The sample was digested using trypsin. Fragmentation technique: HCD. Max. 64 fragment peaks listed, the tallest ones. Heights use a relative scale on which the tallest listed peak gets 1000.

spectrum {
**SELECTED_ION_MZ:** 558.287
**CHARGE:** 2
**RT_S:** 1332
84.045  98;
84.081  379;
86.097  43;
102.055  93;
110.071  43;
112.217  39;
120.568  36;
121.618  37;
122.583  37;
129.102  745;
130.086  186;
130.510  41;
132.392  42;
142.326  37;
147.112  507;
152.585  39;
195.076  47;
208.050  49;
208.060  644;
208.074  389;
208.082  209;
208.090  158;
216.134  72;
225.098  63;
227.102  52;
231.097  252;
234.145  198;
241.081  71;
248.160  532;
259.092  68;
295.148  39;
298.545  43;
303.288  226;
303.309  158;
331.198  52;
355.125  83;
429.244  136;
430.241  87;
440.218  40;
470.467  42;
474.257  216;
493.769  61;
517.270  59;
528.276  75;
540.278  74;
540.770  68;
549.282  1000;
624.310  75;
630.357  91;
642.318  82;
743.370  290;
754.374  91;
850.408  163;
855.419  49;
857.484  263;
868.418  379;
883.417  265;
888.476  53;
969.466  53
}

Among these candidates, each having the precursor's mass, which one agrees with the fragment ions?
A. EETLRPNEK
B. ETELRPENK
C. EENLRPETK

Selected: C, EENLRPETK. Match counts for b and y ions: 6 for A, 5 for B and 11 for C.

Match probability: 99%
Marked peaks: 549.282 parent-H2O²⁺ | 129.102 y1-H2O | 248.160 y2 | 147.112 y1 | 84.081 imm K-NH3 | 868.418 b7 | 857.484 y7 | 231.097 a2 | 474.257 y4 | 130.086 y1-NH3 | 850.408 b7-H2O | 429.244 y7²⁺ | 84.045 imm E-H2O | 102.055 a1 | 630.357 y5 | 355.125 b3-H2O | 642.318 b5 | 624.310 b5-H2O | 241.081 b2-H2O | 259.092 b2 | 493.769 y8²⁺ | 969.466 b8 | 227.102 internal PE | 86.097 imm L/I